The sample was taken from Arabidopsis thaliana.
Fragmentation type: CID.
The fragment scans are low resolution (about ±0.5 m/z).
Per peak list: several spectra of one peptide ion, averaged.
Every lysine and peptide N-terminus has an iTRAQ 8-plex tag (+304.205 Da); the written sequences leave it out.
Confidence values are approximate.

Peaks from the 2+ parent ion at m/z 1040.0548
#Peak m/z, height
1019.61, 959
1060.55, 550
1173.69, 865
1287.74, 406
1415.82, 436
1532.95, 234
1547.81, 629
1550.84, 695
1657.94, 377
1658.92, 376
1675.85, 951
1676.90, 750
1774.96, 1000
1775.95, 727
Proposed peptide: VENQEGVINFDEILR (prob. 0.90)
Mods: only the fixed ones; Formula: C84[13C]7H147N24[15N]O30; Monoisotopic mass: 2078.0951 Da; Matched intensity: 72%; Order not shown by the fragments: E2-V7, F10-R15
Peaks accounted for: 1774.96 b13-NH3 | 1019.61 y8 | 1675.85 y14 | 1173.69 b8 | 1676.90 y14 13C | 1775.95 b13-NH3 13C | 1060.55 b7 | 1287.74 b9 | 1532.95 b11-NH3